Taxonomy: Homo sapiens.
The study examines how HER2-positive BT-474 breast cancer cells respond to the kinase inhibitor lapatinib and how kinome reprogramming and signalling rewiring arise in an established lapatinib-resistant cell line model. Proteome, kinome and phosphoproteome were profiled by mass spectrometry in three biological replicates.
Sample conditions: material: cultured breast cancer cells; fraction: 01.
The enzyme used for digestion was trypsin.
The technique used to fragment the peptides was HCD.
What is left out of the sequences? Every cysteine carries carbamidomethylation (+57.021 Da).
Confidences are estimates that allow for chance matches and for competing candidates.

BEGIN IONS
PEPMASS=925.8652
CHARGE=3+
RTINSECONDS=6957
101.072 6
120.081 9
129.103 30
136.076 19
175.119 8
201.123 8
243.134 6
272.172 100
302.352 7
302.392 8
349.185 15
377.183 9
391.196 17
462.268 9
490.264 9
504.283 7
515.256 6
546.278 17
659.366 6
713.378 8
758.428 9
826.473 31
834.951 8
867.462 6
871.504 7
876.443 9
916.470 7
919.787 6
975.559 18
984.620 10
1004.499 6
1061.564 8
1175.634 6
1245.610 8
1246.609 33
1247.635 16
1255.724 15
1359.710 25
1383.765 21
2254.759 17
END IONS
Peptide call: IEDGKAVIPLGVTVQGDVLIVIYHAR
Reliability: good, 90%
Chemical formula: C127H211N33O36 | Calculated mass: 2774.5695 Da | Precursor error: +1.6 ppm | Share of listed intensity explained: 32% | Cleavages seen: 11 of 25 | Source protein: Cyclin-G-associated kinase (GAK, O14976) | Location: 623-648 | Protein's organism: Homo sapiens
Fragment assignments: b8 = 826.473; y12 = 1383.765; immonium Y = 136.076; y18 2+ = 975.559; y4 = 546.278; y11 = 1255.724; b9 2+ = 462.268; y6 = 758.428; y1 = 175.119; b7 = 713.378; y7 = 871.504; y5 = 659.366; b2 = 243.134; immonium Q = 101.072